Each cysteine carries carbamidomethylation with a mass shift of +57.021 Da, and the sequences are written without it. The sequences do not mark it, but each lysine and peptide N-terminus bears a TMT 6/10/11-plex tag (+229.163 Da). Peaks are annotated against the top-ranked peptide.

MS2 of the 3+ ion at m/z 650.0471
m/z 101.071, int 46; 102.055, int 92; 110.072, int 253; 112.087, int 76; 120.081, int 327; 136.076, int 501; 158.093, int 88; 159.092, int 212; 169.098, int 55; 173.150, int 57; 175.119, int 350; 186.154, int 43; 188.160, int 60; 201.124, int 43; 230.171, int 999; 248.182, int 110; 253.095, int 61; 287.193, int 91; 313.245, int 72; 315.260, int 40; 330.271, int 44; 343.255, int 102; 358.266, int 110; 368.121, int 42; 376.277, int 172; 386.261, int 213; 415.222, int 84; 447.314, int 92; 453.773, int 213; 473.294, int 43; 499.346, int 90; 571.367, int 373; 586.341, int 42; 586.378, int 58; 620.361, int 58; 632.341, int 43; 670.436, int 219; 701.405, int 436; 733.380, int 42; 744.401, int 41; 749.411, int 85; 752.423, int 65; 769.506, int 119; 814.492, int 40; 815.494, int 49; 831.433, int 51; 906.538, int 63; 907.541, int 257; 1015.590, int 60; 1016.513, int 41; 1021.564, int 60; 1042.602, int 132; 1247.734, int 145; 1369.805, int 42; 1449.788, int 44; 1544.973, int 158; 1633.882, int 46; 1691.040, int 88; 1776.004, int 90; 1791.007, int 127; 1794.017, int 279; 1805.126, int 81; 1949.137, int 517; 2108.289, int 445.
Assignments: 175.119 y1+ | 906.538 y5+ | 453.773 y5++ | 1021.564 y6+ | 1247.734 y8+ | 1449.788 y10+ | 287.193 b1+ | 386.261 b2+ | 499.346 b3+ | 586.378 b4+ | 701.405 b5+ | 814.492 b6+ | 1042.602 b8+ | 158.093 y1-NH3+ | 358.266 a2+ | 415.222 internal VISD | 112.087 Imm-R-NH3 | 159.092 Imm-W | 230.171 cleaved tag
Candidate: GVISDILDWKTSR
Confidence: near certain
PTMs: only the fixed ones | Monoisotopic mass: 1947.1195 Da | Bonds covered: 9 of 12 | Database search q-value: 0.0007 | Organism: Homo sapiens | Precursor neutral mass: 1947.119 Da

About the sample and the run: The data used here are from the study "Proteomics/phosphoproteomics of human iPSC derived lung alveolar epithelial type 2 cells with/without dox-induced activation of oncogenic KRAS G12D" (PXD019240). The sample is from Homo sapiens. Sample conditions: strain: iPSC line with NKX2-1 GFP and SFTPC tdTomato reporters; material: iPSC-derived alveolar epithelial type 2 cells; genotype: doxycycline-inducible KRAS G12D in AAVS1; extract: whole proteome; tmt mix: doxycycline vs vehicle. The peptides result from digestion with trypsin. Which instrument? Q Exactive HF-X. Fragment peaks have been charge-reduced to 1+ wherever their charge could be determined.